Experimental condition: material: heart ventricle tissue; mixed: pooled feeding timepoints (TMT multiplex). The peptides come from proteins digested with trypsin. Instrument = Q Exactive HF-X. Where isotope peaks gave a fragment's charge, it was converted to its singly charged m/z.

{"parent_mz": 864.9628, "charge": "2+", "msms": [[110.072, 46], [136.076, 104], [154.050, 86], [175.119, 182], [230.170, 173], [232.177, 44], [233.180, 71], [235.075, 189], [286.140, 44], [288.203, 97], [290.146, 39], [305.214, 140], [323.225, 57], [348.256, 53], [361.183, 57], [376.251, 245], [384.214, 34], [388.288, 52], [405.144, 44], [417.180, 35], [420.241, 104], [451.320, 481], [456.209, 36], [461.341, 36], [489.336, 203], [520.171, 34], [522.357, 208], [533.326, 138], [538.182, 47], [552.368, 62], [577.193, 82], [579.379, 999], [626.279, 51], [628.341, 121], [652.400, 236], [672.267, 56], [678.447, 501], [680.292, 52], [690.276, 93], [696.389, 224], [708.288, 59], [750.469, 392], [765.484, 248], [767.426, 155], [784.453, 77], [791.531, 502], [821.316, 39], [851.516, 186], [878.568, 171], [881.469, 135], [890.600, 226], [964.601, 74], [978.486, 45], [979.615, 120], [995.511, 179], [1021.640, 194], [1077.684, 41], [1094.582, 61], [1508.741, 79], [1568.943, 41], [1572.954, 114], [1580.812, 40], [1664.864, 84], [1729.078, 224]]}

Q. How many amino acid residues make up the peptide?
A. It has 14 residues.

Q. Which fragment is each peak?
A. 235.075 b2, 286.140 DGL internal, 305.214 whole tag, 405.144 b4-H2O, 417.180 DGLM internal, 451.320 y1, 520.171 b5-H2O, 522.357 y2, 538.182 b5, 577.193 b6-H2O, 579.379 y3, 678.447 y4, 680.292 a7, 690.276 b7-H2O, 708.288 b7, 791.531 y5, 821.316 b8-H2O, 890.600 y6, 1021.640 y7

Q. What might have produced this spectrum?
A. {"SM[+15.9949]STDGLMVLVGAK[+304.2071]": "confident, 99%"}

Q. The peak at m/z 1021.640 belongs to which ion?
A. m/z 1021.640: y7, the last 7 residues (MVLVGAK), charge 1+.

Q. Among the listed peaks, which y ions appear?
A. y1, y2, y3, y4, y5, y6 and y7.